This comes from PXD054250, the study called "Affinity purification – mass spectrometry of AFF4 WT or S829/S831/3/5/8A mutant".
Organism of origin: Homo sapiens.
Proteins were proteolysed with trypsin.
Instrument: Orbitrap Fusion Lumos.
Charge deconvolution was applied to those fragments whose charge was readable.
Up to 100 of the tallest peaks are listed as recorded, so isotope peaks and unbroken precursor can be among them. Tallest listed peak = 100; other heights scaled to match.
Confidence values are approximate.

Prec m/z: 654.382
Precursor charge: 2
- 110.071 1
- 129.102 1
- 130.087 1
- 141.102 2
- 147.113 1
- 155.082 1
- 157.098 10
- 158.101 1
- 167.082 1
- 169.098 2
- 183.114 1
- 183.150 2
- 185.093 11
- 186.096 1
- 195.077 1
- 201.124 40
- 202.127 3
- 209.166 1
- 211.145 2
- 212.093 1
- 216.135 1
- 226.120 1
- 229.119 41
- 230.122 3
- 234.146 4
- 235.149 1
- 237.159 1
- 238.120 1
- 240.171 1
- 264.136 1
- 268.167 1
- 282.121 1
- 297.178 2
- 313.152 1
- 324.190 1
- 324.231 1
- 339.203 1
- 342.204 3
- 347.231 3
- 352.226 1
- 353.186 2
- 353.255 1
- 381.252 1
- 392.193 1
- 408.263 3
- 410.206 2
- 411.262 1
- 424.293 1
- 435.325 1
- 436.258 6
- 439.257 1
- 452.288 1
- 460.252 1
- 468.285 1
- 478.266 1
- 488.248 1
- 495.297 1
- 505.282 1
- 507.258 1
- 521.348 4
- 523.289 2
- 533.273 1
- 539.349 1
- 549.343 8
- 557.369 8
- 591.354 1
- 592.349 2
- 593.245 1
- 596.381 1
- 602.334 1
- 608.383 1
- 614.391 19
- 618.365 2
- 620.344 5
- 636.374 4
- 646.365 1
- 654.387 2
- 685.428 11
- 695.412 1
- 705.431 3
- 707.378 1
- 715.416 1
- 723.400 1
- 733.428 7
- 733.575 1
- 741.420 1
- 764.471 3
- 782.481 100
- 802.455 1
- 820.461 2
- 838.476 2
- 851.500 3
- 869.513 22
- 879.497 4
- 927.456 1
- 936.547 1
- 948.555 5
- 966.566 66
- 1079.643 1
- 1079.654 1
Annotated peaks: y1 +K at 147.113; y3 +SI at 347.231; y7 at 838.476; y8 +K at 966.566; y9 +L at 1079.643; b2 +DL at 229.119; b3 +L at 342.204; y1-H2O at 129.102; y1-NH3 at 130.087; y7-H2O at 820.461; y8-H2O at 948.555; b3-H2O at 324.190; b4-H2O at 452.288; a2 at 201.124; p(2+) at 654.387; a2 iso1 at 202.127; b2 iso1 at 230.122
Proposed peptides:
1. DLLKTLYNSIK 0.98
Modified residues: none
Molecular formula: C60H102N14O18
Monoisotopic mass: 1306.7497 Da
Matched intensity: 38%
Cleavages seen: 5 of 10
Source protein: PH and SEC7 domain-containing protein 2 (PSD2, Q9BQI7)
Position in protein: 450-460
Measured neutral mass: 1306.749 Da